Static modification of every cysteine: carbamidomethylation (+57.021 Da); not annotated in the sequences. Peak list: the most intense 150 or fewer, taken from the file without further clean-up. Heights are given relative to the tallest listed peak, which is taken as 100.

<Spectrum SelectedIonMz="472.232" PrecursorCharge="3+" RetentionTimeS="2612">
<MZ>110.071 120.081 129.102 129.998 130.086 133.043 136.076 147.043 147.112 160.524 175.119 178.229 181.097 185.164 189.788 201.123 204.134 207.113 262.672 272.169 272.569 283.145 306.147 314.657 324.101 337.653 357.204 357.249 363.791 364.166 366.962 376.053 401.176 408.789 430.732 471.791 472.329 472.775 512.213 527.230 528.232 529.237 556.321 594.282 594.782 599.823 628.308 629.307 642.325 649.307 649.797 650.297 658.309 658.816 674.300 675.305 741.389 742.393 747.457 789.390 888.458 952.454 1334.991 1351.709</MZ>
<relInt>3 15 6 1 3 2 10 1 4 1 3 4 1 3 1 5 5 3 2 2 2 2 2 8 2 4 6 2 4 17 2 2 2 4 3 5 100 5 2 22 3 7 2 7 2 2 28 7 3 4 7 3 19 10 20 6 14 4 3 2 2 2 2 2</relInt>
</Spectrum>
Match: VQREDIFYCGK
Estimated confidence: 0.99
Chemical formula: C62H95N17O19S; Share of listed intensity explained: 57%; Bonds covered: 8 of 10; Neutral mass: 1413.674 Da; Order taken from the database: R3-D5
Peak annotations: 120.081 imm. F, 129.102 y1-18, 130.086 y1-17, 133.043 imm. C(cam), 136.076 imm. Y, 147.112 y1, 204.134 y2, 306.147 b5-17^2, 314.657 b5^2, 324.101 internal YC, 337.653 y5^2, 364.166 y3, 401.176 internal RED, 527.230 y4, 528.232 y4 iso1, 529.237 internal QRED, 594.282 y9^2, 594.782 y9^2 iso1, 628.308 b5, 629.307 b5 iso1, 649.307 y10-18^2, 649.797 y10-17^2, 650.297 y10-17^2 iso1, 658.309 y10^2, 658.816 y10^2 iso1, 674.300 y5, 675.305 y5 iso1, 741.389 b6, 742.393 b6 iso1, 888.458 b7

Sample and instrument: The protein sample was treated with trypsin for digestion. The measurements used Orbitrap Fusion Lumos as the mass spectrometer and HCD for fragmentation.